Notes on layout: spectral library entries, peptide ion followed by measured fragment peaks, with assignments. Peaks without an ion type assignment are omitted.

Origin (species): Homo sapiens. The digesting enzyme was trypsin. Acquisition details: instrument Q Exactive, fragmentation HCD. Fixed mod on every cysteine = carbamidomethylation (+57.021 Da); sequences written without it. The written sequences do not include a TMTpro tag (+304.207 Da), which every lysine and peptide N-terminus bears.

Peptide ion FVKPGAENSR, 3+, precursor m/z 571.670
112.087	0.125 (immonium R-NH3)
120.081	0.136 (immonium F)
158.092	0.167 (y1-NH3)
175.119	0.458 (y1)
262.150	0.096 (y2)
305.214	0.332 (tag ion)
355.161	0.152 (internal PGAE)
359.166	0.134 (y3-NH3)
376.194	0.337 (y3)
424.289	0.123 (a1)
452.282	0.360 (b1)
492.330	0.270 (b3^2)
551.351	0.187 (b2)
713.321	0.245 (y7-NH3)
730.347	1.000 (y7)
Conf.: 0.99

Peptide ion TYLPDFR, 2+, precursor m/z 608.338
112.087	0.029 (immonium R-NH3)
120.081	0.118 (immonium F)
136.076	0.081 (immonium Y)
158.092	0.070 (y1-NH3)
175.119	0.215 (y1)
213.087	0.068 (internal PD)
304.176	0.017 (y2-H2O)
305.160	0.125 (y2-NH3)
305.214	0.033 (tag ion)
322.187	1.000 (y2)
360.155	0.028 (internal PDF)
378.267	0.016 (a1)
406.262	0.091 (b1)
420.187	0.021 (y3-NH3)
517.240	0.090 (y4-NH3)
534.267	0.042 (y4)
541.330	0.033 (a2)
551.314	0.022 (b2-H2O)
569.325	0.121 (b2)
647.351	0.016 (y5)
654.414	0.038 (a3)
682.409	0.078 (b3)
894.489	0.051 (b5)
Conf.: 0.99

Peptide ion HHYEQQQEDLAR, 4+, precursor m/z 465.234
101.071	0.348 (immonium Q)
102.055	0.146 (immonium E)
110.072	1.000 (immonium H)
136.076	0.405 (immonium Y)
158.092	0.163 (y1-NH3)
175.119	0.554 (y1)
201.123	0.127 (internal DL-CO)
229.118	0.078 (internal DL)
229.130	0.164 (y2-NH3)
246.156	0.478 (y2)
273.135	0.078 (internal HY-CO)
290.170	0.582 (b2^2)
301.130	0.085 (internal HY)
305.214	0.083 (tag ion)
359.240	0.472 (y3)
371.701	0.287 (b3^2)
414.278	0.194 (a1)
436.223	0.468 (b4^2)
442.273	0.800 (b1)
474.267	0.491 (y4)
500.252	0.203 (b5^2)
551.337	0.104 (a2)
564.279	0.087 (b6^2)
579.332	0.331 (b2)
585.299	0.103 (y5-H2O)
603.310	0.306 (y5)
714.341	0.064 (y6-NH3)
731.365	0.073 (y6)
Conf.: 0.99

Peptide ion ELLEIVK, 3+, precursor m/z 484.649
102.055	0.235 (immonium E)
215.139	0.094 (internal LE-CO)
227.175	0.049 (internal LL)
243.134	0.047 (internal LE)
305.214	0.099 (tag ion)
406.262	0.083 (a1)
434.257	0.666 (b1)
451.320	1.000 (y1)
519.346	0.117 (a2)
547.341	0.826 (b2)
550.388	0.559 (y2)
632.429	0.103 (a3)
660.425	0.568 (b3)
663.472	0.084 (y3)
761.473	0.115 (a4)
789.467	0.691 (b4)
902.553	0.036 (b5)
Conf.: 0.99

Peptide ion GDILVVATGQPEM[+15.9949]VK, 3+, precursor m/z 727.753
101.071	0.050 (immonium Q)
159.076	0.055 (internal TG)
171.113	0.036 (internal VA)
173.092	0.072 (internal AT)
186.087	0.036 (internal GQ)
199.108	0.117 (internal PE-CO)
227.103	0.161 (internal PE)
287.135	0.050 (internal TGQ)
305.214	0.068 (tag ion)
374.138	0.127 (internal PEM[+15.9949])
430.264	0.045 (y5-CH4SO^2)
451.320	0.508 (y1)
462.263	0.108 (y5^2)
477.263	0.330 (b2)
550.388	0.224 (y2)
562.352	0.048 (a3)
590.347	0.522 (b3)
633.425	0.154 (y3-CH4SO)
675.436	0.065 (a4)
697.423	0.088 (y3)
703.431	1.000 (b4)
762.467	0.054 (y4-CH4SO)
774.504	0.052 (a5)
802.499	0.733 (b5)
859.521	0.290 (y5-CH4SO)
901.567	0.181 (b6)
923.519	0.134 (y5)
972.606	0.065 (b7)
Conf.: 0.99

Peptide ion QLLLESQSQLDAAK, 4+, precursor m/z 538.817
101.071	0.152 (immonium Q)
102.055	0.118 (immonium E)
159.076	0.060 (internal DA-CO)
187.071	0.056 (internal DA)
198.087	0.097 (internal SQ-H2O)
215.139	0.069 (internal LE-CO)
216.098	0.256 (internal SQ)
229.118	0.067 (internal LD)
243.134	0.115 (internal LE)
305.214	0.169 (tag ion)
405.278	0.090 (a1)
433.273	0.910 (b1)
451.320	0.843 (y1)
518.362	0.134 (a2)
522.357	0.390 (y2)
546.357	1.000 (b2)
593.394	0.241 (y3)
631.447	0.069 (a3)
659.441	0.665 (b3)
708.421	0.182 (y4)
772.525	0.182 (b4)
821.505	0.062 (y5)
901.569	0.089 (b5)
Conf.: 0.99